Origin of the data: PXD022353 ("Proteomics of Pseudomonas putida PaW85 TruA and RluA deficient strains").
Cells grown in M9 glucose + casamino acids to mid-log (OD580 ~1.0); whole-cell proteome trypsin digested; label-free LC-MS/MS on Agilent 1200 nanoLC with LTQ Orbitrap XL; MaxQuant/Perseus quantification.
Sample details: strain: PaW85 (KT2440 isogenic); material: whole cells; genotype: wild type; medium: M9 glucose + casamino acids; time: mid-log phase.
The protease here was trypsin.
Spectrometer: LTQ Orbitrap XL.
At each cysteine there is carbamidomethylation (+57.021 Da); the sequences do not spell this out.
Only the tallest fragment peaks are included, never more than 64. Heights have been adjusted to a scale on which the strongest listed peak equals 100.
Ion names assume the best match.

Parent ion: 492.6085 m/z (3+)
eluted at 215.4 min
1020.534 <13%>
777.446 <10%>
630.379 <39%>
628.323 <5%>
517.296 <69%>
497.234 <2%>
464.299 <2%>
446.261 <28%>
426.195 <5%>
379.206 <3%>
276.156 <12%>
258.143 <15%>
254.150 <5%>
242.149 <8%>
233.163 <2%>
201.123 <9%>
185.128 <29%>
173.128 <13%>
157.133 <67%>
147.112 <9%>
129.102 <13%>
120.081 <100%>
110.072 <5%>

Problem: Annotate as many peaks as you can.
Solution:
147.11 y1+ +K
276.16 y2+ +E
446.26 y4+ +GI
517.30 y5+ +A
630.38 y6+ +L
777.45 y7+ +F
1020.53 y10+ +GDA
185.13 b2+ +AL
628.32 b7+
129.10 y1-H2O+
258.14 y2-H2O+
157.13 a2+
173.13 int SL-CO
201.12 int SL
242.15 int LAG
120.08 immonium F

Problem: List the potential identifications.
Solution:
  ALASLGDAFLAGIEK (99%)

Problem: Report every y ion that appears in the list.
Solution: y1, y2, y4, y5, y6, y7 and y10.

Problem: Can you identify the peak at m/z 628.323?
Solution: That peak, m/z 628.323, is b7+: the first 7 residues (ALASLGD), charge 1+.

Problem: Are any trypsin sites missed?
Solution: Missed cleavages: none.